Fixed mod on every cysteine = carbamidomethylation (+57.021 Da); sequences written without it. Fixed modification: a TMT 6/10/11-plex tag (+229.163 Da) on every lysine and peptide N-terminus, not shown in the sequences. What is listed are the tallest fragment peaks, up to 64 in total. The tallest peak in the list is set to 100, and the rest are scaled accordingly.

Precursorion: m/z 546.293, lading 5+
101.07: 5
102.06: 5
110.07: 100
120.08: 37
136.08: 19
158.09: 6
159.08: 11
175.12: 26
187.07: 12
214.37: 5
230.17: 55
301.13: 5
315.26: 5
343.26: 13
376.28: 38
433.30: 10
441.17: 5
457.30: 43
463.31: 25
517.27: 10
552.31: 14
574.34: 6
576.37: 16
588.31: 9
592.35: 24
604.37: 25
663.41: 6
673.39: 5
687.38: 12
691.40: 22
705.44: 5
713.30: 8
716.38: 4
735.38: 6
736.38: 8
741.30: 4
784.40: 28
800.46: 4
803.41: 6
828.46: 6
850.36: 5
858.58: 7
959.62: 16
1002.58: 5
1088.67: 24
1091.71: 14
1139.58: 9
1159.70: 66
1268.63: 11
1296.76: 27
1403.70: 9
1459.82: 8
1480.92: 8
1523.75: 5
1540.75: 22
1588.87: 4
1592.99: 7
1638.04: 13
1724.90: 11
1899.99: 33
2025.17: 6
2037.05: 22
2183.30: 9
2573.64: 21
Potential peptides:
1. LNFSHGTH[+15.9949]EYHAETIKNVR - 70%
Neutral mass: 2726.429 Da
Peak annotations: y1 +R at 175.12, y5 at 858.58, y6 +T at 959.62, y7 +E at 1088.67, y8 +A at 1159.70, y9 +H at 1296.76, y10 +Y at 1459.82, y11 +E at 1588.87, y14 +GTH[+15.9949] at 1899.99, y15 +H at 2037.05, b1 +L at 343.26, b2 +N at 457.30, b3 +F at 604.37, b4 +S at 691.40, b5 +H at 828.46, b8 +GTH[+15.9949] at 1139.58, b9 +E at 1268.63, y1-NH3 at 158.09, y12-NH3 at 1724.90, b4-H2O at 673.39, a1 at 315.26, a3 at 576.37, a4 at 663.41, a5 at 800.46, internal-GT at 159.08, internal-YH at 301.13, internal-GTH[+15.9949]E at 441.17, E immonium at 102.06, H immonium at 110.07, F immonium at 120.08, Y immonium at 136.08, intact tag at 230.17

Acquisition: organism=Homo sapiens. Conditions of this sample: strain: iPSC line with NKX2-1 GFP and SFTPC tdTomato reporters; material: iPSC-derived alveolar epithelial type 2 cells; genotype: doxycycline-inducible KRAS G12D in AAVS1; extract: whole proteome; tmt mix: doxycycline vs vehicle. Protein digestion was performed with trypsin. The measurements were made on Q Exactive HF-X. The peak lists were processed by MaxQuant, which moves fragments of known charge to their 1+ m/z.